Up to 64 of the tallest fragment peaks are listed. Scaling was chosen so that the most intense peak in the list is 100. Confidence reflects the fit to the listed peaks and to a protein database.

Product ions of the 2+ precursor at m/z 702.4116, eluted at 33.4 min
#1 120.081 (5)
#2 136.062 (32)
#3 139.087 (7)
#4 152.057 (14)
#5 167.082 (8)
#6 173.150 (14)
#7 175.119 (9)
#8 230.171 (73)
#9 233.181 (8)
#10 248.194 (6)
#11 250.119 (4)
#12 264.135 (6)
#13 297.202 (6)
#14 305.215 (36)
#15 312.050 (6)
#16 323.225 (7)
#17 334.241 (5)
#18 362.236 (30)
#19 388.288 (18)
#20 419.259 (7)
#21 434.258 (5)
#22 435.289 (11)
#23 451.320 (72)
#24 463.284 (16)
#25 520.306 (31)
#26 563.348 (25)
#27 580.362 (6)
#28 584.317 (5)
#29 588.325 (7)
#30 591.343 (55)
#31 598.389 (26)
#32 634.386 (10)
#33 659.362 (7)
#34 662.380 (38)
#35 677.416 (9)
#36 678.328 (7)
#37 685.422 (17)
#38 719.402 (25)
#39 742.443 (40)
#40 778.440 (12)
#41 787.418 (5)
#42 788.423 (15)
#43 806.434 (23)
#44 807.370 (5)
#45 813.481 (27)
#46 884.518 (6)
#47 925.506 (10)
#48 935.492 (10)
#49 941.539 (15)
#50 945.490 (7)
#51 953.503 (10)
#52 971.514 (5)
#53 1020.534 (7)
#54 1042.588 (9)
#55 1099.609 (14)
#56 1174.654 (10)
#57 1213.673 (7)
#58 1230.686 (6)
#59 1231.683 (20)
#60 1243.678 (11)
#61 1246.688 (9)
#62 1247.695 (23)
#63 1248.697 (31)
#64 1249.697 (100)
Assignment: (tmtpro)-GTGAAGSFK(tmtpro)
Reliability: 99%
Runners-up: -
Modifications: a TMTpro tag on the N-terminus and a TMTpro tag on K9
Molecular formula: C50[13C]14H104N12[15N]4O18
Calculated mass: 1402.8066 Da
Matched intensity: 52%
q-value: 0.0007
Matched peaks: 451.320 (y1+) | 591.343 (b4+) | 742.443 (y4+) | 662.380 (b5+) | 305.215 (tag ion) | 520.306 (b3+) | 362.236 (b1+) | 813.481 (y5+) | 598.389 (y2+) | 719.402 (b6+) | 563.348 (a4+) | 806.434 (b7+) | 685.422 (y3+) | 463.284 (b2+) | 788.423 (b7-H2O+) | 941.539 (y7+) | 778.440 (a7+) | 435.289 (a2+) | 634.386 (a5+) | 953.503 (b8+) | 935.492 (b8-H2O+) | 925.506 (a8+) | 1042.588 (y8+) | 884.518 (y6+) | 120.081 (imm(F)) | 334.241 (a1+)

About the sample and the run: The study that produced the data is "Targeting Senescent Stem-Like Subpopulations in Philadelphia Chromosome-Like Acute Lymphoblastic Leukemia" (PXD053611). Species of origin: Mus musculus. The study looks for mechanisms of therapeutic escape in CRLF2-rearranged Ph-like acute lymphoblastic leukemia patient-derived xenografts treated in vivo with the JAK inhibitor ruxolitinib. Leukemia cells harvested at five treatment timepoints from two xenograft models were combined in one TMT16 phosphoproteomics pool. The pool was fractionated, and each run is one fraction. Experimental condition: run type: fraction series; material: leukemia cells from xenograft; health: CRLF2-rearranged Ph-like B-cell acute lymphoblastic leukemia; treatment: ruxolitinib in vivo; extract: TiO2 phosphopeptide enrichment; mixed channels: ruxolitinib 0, 3, 7, 28, 56 days in two xenograft models; fraction: 3. Digestion: trypsin. How were the spectra acquired? On Q Exactive HF, using HCD.